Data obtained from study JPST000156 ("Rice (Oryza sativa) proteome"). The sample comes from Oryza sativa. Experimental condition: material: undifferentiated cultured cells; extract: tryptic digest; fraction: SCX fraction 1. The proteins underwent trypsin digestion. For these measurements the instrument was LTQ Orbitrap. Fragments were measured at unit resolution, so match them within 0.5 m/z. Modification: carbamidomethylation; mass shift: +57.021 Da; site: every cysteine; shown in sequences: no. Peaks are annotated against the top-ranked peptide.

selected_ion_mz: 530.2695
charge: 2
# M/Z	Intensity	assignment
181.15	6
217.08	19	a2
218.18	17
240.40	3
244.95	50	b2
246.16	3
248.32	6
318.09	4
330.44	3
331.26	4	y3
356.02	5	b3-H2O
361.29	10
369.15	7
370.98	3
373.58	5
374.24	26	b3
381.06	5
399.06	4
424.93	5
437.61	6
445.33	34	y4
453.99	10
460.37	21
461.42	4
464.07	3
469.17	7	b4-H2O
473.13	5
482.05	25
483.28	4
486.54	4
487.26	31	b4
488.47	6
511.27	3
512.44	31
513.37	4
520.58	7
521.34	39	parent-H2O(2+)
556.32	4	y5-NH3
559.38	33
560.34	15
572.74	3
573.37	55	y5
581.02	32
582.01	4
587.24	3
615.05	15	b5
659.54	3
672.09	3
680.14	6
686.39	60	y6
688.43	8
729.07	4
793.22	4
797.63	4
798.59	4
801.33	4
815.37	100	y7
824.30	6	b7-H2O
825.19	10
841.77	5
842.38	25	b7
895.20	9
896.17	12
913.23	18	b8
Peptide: DEELQNLAK (confidence 0.99)
Formula: C44H74N12O18 | Calculated mass: 1058.5244 Da | Mass error: +0.0 ppm | Intensity explained: 57% | Cleavages seen: 7 of 8 | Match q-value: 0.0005 | Order not shown by the fragments: D1-E2